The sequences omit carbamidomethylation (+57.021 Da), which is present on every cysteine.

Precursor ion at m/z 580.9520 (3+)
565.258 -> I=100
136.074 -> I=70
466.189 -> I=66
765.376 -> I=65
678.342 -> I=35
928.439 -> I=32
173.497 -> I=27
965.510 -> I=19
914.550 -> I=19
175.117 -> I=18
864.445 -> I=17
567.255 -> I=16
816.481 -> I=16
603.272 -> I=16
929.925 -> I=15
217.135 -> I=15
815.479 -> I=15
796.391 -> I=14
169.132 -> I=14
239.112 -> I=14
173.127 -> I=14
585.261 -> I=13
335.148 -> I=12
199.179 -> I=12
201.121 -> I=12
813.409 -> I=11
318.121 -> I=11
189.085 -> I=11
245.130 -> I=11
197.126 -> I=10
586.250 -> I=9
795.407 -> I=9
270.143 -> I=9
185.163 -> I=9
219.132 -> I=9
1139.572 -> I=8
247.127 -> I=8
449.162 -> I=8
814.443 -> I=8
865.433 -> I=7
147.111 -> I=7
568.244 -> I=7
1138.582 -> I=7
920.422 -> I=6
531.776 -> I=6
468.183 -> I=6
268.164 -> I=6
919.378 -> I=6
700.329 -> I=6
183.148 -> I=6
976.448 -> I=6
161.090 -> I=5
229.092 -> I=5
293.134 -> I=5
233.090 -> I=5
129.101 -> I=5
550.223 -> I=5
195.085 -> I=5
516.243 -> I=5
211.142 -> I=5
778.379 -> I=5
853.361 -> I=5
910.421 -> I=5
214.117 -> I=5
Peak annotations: y1 +R = 175.117 | y2 +C = 335.148 | y3 +M = 466.189 | y4 +V = 565.258 | y5 +L = 678.342 | y6 +S = 765.376 | y7 +Y = 928.439 | y9 +PL = 1138.582 | b2 +ST = 189.085 | b5 +VNN = 516.243 | b6 +S = 603.272 | b7 +P = 700.329 | b8 +L = 813.409 | y2-NH3 = 318.121 | y3-NH3 = 449.162 | y7-H2O = 910.421 | b3-H2O = 270.143 | b6-H2O = 585.261 | b6-NH3 = 586.250 | b8-H2O = 795.407 | b8-NH3 = 796.391 | a2 = 161.090 | int TV-CO = 173.127 | int PL-CO = 183.148 | int TV = 201.121 | int PL = 211.142 | int VN = 214.117 | int NN = 229.092 | Y immonium = 136.074
What it could be:
  STVNNSPLYSLVMCR [almost certain, 99%]
PTMs: only the fixed ones | Formula: C73H121N21O24S2 | Calculated mass: 1739.8335 Da | Precursor mass error: +0.4 ppm | Share of listed intensity explained: 62% | Cleavages seen: 11 of 14 | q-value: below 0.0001 | Neutral mass: 1739.834 Da | Stretches of unproven order: S1-T2, V3-N5

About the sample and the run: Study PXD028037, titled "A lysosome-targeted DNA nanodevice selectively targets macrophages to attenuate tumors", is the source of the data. Species sampled: Mus musculus. The protein sample was treated with trypsin for digestion. Mass spectrometer Orbitrap Fusion Lumos, fragmentation HCD.